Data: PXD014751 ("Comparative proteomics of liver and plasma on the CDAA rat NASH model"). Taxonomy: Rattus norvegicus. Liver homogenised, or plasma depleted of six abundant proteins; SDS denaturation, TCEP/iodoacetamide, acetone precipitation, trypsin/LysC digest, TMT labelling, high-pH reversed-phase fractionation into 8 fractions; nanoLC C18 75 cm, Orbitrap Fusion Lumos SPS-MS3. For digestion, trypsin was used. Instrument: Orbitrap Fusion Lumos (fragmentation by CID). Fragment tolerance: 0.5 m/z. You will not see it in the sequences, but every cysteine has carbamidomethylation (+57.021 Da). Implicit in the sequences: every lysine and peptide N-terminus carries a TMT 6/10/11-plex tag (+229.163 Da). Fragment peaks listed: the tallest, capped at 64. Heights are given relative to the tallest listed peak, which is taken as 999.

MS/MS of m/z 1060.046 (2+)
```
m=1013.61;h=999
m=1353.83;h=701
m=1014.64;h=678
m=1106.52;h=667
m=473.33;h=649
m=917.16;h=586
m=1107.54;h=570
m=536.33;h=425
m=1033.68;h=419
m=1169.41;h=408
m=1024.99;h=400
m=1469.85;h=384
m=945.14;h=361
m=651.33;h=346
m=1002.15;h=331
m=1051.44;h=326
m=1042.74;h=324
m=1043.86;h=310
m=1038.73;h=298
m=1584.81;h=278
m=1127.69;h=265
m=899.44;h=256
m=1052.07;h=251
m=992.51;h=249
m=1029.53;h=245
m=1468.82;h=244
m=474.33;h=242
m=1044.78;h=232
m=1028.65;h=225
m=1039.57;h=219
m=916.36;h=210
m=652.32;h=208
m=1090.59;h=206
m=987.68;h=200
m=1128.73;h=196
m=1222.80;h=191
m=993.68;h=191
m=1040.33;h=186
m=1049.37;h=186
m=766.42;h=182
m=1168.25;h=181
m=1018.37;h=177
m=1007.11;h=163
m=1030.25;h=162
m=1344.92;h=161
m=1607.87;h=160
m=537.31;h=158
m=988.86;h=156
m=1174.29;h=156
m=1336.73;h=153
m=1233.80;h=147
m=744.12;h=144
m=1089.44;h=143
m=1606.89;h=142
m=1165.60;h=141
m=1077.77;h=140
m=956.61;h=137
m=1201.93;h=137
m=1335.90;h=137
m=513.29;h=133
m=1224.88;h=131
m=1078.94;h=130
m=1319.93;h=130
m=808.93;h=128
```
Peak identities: y4 at 536.33, y5 +D at 651.33, y6 +D at 766.42, y8 +PE at 992.51, y9 +N at 1106.52, y14 at 1606.89, y16^2+ +LL at 917.16, b3 +GLL at 513.29, b8 at 1013.61, b9 +N at 1127.69, b11 +PE at 1353.83, b12 +D at 1468.82, b11-17 at 1336.73, prec-18^2+ at 1051.44, y4 isotope at 537.31, y8 isotope at 993.68, b8 isotope at 1014.64, y9 isotope at 1107.54, b9 isotope at 1128.73, y14 isotope at 1607.87
Interpretation: GLLGTLNDNPEDDFTLR
Estimated confidence: confident, 99%
Mods: only the fixed ones; Chemical formula: C89[13C]4H148N23[15N]O32; Calculated mass: 2118.0796 Da; Explained intensity: 42%; Order not shown by the fragments: G4-D8, P10-E11, F14-R17